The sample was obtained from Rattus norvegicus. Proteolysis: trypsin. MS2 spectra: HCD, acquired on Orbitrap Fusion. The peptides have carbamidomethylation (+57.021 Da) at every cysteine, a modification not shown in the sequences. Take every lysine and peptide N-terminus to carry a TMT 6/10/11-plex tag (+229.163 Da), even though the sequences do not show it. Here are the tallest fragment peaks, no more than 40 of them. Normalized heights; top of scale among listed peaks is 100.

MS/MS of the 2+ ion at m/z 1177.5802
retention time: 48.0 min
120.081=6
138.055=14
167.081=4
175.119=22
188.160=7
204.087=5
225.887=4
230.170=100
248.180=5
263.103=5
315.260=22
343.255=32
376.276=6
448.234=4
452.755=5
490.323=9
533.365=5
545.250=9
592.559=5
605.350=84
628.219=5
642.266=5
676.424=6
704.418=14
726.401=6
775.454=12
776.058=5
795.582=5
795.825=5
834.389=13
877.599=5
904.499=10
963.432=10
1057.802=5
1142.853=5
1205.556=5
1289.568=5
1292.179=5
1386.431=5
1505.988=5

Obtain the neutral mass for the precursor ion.
Applying (m/z − 1.00728) × 2 yields 2353.146 Da.

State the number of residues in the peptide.
Number of residues: 19.

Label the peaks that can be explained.
immonium F 120.081
y1 175.119
tag ion 230.170
int(FD) 263.103
a1 315.260
b1 343.255
y3 448.234
b2 490.323
y4-NH3 545.250
b3 605.350
a4 676.424
b4 704.418
b5 775.454
y7 834.389
b6 904.499
y8 963.432
y10 1205.556
y11-NH3 1289.568

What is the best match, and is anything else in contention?
LFDVAEGSTLEEASNNCIR
Reliability: 99%

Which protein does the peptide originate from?
cGMP-specific 3',5'-cyclic phosphodiesterase (Pde5a, O54735), residues 162 to 180; number of other genes with the same peptide: 2.

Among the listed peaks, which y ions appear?
y1, y3, y7, y8 and y10.

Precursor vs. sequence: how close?
Against the calculated m/z of 1177.5784, the error is +1.5 ppm.

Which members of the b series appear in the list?
b1, b2, b3, b4, b5 and b6.